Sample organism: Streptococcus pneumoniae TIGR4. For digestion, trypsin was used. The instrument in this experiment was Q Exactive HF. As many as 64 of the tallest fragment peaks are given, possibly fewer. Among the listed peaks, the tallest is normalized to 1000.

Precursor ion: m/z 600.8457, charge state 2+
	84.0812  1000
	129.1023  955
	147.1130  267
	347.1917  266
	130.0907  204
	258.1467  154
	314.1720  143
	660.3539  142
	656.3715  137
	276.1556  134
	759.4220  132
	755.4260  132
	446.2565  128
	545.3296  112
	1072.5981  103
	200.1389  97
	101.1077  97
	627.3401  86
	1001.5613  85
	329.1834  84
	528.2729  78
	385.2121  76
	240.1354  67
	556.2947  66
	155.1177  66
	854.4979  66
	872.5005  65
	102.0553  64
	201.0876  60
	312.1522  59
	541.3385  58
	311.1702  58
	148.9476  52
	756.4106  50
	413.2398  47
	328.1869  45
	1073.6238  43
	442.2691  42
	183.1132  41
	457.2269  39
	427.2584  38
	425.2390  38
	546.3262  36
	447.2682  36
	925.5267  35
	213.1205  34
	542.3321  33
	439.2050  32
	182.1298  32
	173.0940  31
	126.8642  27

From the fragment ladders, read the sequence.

Precursor neutral mass is 1199.677 Da (m/z 600.8457, charge state 2+).

y ions read from the C-terminal end; the starting point is water plus a proton (19.018):
y1 147.1130: +128.0952 = K
y2 276.1556: +129.0426 = E
y3 347.1917: +71.0361 = A
y4 446.2565: +99.0648 = V
y5 545.3296: +99.0731 = V
y6 660.3539: +115.0243 = D
y7 759.4220: +99.0681 = V
y8 872.5005: +113.0785 = L/I
y9 1001.5613: +129.0608 = E
y10 1072.5981: +71.0368 = A
Step from the final y ion to the whole peptide (MH+): 128.09 = K

b ladder, read from the N-terminal end, beginning with a proton (1.007):
b2 200.1389: +199.1316 = a gap, perhaps A + K
b3 329.1834: +129.0445 = E
b4 442.2691: +113.0857 = L/I
b5 541.3385: +99.0694 = V
b6 656.3715: +115.0330 = D
b7 755.4260: +99.0545 = V
b8 854.4979: +99.0719 = V
b9 925.5267: +71.0288 = A
Interval from the last b ion to the full peptide (MH+ less H2O): 257.15 = a gap, perhaps E + K, or R + T

Spectrum assigned to KAELVDVVAEK (calc. 1199.676 Da). Note that the steps do not separate L from I.

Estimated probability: 0.99
Fragment matches: 84.0812 -> Imm-K-NH3; 101.1077 -> a1; 102.0553 -> Imm-E; 129.1023 -> y1-H2O; 147.1130 -> y1; 173.0940 -> int. AE-CO; 182.1298 -> b2-H2O; 183.1132 -> b2-NH3; 200.1389 -> b2; 201.0876 -> int. AE; 258.1467 -> y2-H2O; 276.1556 -> y2; 311.1702 -> b3-H2O; 312.1522 -> b3-NH3; 314.1720 -> int. AEL; 328.1869 -> int. LVD; 329.1834 -> b3; 347.1917 -> y3; 413.2398 -> int. AELV; 425.2390 -> b4-NH3; 427.2584 -> int. LVDV; 442.2691 -> b4; 446.2565 -> y4; 457.2269 -> int. ELVD; 541.3385 -> b5; 545.3296 -> y5; 656.3715 -> b6; 660.3539 -> y6; 755.4260 -> b7; 759.4220 -> y7; 854.4979 -> b8; 872.5005 -> y8; 925.5267 -> b9; 1001.5613 -> y9; 1072.5981 -> y10